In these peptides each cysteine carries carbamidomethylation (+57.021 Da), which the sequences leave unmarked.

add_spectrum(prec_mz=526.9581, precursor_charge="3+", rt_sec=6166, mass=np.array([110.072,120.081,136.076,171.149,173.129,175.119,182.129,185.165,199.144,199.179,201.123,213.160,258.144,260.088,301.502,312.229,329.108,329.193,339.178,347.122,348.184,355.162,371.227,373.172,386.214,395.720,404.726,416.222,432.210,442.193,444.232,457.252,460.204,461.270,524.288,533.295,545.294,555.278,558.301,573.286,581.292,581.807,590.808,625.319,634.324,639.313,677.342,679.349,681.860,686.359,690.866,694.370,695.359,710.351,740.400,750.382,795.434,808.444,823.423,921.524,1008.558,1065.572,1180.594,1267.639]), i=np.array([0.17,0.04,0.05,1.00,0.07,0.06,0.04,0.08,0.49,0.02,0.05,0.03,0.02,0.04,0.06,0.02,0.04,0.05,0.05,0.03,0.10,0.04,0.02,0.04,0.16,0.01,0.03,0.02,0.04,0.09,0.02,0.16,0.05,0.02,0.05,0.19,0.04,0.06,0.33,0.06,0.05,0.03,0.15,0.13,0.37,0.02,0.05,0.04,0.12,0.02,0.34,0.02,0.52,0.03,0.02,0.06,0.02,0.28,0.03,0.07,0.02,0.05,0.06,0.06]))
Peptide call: VVLSDGSLLHTAGPGR
Chance of being right: 99%
Monoisotopic mass: 1577.8526 Da
Precursor error: -0.1 ppm
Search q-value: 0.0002
Source protein: D-lactate dehydrogenase (cytochrome) (LDHD, A0A8V1ABV3)
Residues: 203-218
Order taken from the database: P14-G15
Assignments:
- 171.149: a_2
- 695.359: y_7
- 199.144: b_2
- 634.324: y_13++
- 690.866: y_14++
- 558.301: y_6
- 808.444: y_8
- 533.295: y_11++
- 110.072: immonium H
- 457.252: y_5
- 386.214: y_4
- 590.808: y_12++
- 625.319: y_13-H2O++
- 681.860: y_14-H2O++
- 348.184: y_7++
- 185.165: internal VL-CO
- 921.524: y_9
- 173.129: internal LS-CO
- 1267.639: y_13
- 175.119: y_1
- 201.123: internal LS
- 1065.572: y_11
- 329.193: y_3
- 339.178: y_7-H2O++
- 524.288: y_11-H2O++
- 677.342: y_7-H2O
- 260.088: internal SDG
- 373.172: internal LSDG
- 581.807: y_12-H2O++
- 347.122: internal SDGS
- 213.160: internal VL
- 404.726: y_8++
- 461.270: y_9++
- 1008.558: y_10
- 740.400: y_15++
- 312.229: b_3
- 371.227: internal GSLL
- 258.144: internal GSL
- 395.720: y_8-H2O++

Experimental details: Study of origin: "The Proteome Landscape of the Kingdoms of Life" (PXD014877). Conditions of this sample: organism: Gallus gallus; fraction: high-pH fraction 7. Digestion: trypsin. MS instrument: Q Exactive | fragmentation: HCD.